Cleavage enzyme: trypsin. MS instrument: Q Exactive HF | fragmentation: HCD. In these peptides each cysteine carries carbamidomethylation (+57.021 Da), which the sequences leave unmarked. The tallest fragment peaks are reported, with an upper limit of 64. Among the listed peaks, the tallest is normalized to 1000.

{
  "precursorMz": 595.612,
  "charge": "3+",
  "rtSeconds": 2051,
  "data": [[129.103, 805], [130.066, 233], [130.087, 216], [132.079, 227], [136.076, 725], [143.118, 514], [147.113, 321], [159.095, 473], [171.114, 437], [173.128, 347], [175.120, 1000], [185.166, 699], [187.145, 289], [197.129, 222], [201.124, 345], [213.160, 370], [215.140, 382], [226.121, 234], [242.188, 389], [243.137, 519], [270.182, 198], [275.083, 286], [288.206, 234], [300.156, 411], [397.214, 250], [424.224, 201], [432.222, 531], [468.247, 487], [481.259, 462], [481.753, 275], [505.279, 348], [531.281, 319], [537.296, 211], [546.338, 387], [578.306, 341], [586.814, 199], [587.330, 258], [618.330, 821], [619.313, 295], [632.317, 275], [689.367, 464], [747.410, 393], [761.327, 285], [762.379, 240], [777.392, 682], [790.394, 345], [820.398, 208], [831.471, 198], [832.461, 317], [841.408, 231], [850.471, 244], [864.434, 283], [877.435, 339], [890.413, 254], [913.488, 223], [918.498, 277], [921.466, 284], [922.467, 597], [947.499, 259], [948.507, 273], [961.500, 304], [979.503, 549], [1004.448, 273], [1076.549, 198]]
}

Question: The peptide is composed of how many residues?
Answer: The peptide has 17 residues.

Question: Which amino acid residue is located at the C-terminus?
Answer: R = arginine.

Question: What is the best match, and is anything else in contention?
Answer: NCAASWAFSTASVAADR
Reliability: 0.99

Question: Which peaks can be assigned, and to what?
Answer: {"159.095": "W immonium", "175.120": "y(1)", "275.083": "b(2)", "432.222": "y(4)", "531.281": "y(5)", "618.330": "y(6)", "632.317": "y(12)-H2O(2+)", "689.367": "y(7)", "790.394": "y(8)", "877.435": "y(9)"}

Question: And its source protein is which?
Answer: Tubulointerstitial nephritis antigen (TINAG, Q9UJW2), residues 239 to 255.

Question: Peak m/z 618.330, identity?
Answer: The ion y(6) gives the peak at m/z 618.330; it corresponds to the last 6 residues (SVAADR), charge 1+.